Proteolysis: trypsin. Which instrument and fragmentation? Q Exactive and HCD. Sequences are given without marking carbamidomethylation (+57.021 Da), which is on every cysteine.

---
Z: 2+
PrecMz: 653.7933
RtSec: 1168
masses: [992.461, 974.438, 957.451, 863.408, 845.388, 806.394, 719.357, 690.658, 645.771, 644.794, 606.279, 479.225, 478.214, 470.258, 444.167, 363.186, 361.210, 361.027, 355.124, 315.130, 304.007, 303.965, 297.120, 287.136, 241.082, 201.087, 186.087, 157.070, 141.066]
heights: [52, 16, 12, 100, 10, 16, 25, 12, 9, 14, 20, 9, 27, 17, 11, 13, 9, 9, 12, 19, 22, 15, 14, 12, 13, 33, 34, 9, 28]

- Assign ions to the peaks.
  363.186 y3; 478.214 y4; 606.279 y5; 719.357 y6; 806.394 y7; 863.408 y8; 992.461 y9; 186.087 b3; 315.130 b4; 444.167 b5; 845.388 y8-H2O; 974.438 y9-H2O; 297.120 b4-H2O; 287.136 a4; 644.794 prec-H2O++; 201.087 internal AE

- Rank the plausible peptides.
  {"GGAEEGSLQDSEK": "99%"}